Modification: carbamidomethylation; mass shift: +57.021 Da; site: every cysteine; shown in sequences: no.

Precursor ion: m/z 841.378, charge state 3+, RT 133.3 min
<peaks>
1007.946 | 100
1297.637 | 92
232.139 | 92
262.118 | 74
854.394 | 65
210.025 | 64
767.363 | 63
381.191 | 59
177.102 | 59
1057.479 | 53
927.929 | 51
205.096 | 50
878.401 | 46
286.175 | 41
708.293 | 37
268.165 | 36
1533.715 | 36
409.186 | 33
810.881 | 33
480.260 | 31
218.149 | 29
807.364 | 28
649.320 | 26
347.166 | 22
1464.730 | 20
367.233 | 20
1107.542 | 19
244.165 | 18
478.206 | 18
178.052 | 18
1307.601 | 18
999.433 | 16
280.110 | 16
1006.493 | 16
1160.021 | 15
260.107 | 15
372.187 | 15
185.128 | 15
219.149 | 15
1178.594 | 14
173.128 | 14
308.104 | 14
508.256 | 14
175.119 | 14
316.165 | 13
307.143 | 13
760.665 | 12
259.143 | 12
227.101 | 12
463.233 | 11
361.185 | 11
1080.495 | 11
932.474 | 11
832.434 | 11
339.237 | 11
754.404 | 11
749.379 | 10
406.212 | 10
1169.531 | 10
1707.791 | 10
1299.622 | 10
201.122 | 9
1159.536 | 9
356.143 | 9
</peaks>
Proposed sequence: GFGFVCFSSPEEATKAVTEMN(+0.98)GR
Certainty: confident
Modifications: deamidation on N21
Formula: C109H164N28O37S2
Monoisotopic mass: 2521.1254 Da
Bond coverage: 17 of 22
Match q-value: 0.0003
Neutral mass: 2521.112 Da
Fragment ions: 173.13 internal VT-CO, 175.12 y1, 177.10 a2, 201.12 internal VT, 205.10 b2, 227.10 internal PE, 232.14 y2, 260.11 internal VC, 262.12 b3, 280.11 internal CF-CO, 308.10 internal CF, 347.17 y3, 356.14 internal PEE, 381.19 a4, 409.19 b4, 478.21 y4, 480.26 a5, 508.26 b5, 708.29 y6, 767.36 y14++, 807.36 y7, 810.88 y15++, 854.39 y16++, 878.40 y8, 927.93 y17++, 999.43 y18-NH3++, 1006.49 y9, 1007.95 y18++, 1057.48 y19++, 1107.54 y10, 1533.72 y14, 1707.79 y16

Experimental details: The study covers Homo sapiens and Mus musculus. The digest was prepared with trypsin. Instrument of acquisition: Q Exactive.